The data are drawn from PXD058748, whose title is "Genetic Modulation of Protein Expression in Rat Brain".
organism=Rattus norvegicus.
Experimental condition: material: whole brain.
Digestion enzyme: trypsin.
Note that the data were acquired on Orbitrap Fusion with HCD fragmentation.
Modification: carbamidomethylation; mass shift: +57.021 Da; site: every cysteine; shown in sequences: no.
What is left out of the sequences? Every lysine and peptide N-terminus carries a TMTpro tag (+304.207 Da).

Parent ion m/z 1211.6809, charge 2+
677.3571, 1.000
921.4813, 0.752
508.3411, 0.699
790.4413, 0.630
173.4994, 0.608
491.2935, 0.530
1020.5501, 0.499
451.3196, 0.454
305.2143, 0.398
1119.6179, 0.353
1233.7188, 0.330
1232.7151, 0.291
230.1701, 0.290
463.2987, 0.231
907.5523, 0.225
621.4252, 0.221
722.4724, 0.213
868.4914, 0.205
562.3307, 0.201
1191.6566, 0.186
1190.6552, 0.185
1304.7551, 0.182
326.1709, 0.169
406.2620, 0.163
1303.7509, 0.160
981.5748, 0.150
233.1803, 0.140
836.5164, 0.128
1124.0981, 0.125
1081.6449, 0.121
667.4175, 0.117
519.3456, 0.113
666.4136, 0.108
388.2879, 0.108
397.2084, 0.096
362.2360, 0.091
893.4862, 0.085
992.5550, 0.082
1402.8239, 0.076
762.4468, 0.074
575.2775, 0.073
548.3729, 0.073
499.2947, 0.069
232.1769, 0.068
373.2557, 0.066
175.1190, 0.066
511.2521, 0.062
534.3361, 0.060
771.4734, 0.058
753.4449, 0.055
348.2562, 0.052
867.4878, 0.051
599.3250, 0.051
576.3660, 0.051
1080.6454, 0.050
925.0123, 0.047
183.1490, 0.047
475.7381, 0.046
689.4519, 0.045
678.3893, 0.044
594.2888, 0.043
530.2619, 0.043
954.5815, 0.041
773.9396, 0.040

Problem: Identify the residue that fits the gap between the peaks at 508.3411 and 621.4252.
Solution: The separation is 113.0841, consistent with leucine or isoleucine (L/I) at residue mass 113.0841.

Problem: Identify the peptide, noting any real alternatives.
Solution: WADLMVVAPLDANTLGK (99%)

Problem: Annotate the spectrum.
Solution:
y1: 451.3196
y2: 508.3411
y3: 621.4252
y4: 722.4724
y5: 836.5164
y6: 907.5523
y9: 1232.7151
y10: 1303.7509
y11: 1402.8239
b1: 491.2935
b2: 562.3307
b3: 677.3571
b4: 790.4413
b5: 921.4813
b6: 1020.5501
b7: 1119.6179
b8: 1190.6552
a1: 463.2987
a2: 534.3361
a4: 762.4468
a5: 893.4862
a6: 992.5550
internal-PLD: 326.1709
internal-APLD: 397.2084
internal-PLDAN: 511.2521
whole tag: 305.2143
b8 M+1: 1191.6566
y9 M+1: 1233.7188
y10 M+1: 1304.7551

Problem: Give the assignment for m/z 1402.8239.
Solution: m/z: 1402.8239 | Ion: y11 | Description: the last 11 residues (VAPLDANTLGK), charge 1+

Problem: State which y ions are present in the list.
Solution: y1, y2, y3, y4, y5, y6, y9, y10 and y11.

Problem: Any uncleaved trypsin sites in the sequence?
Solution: None.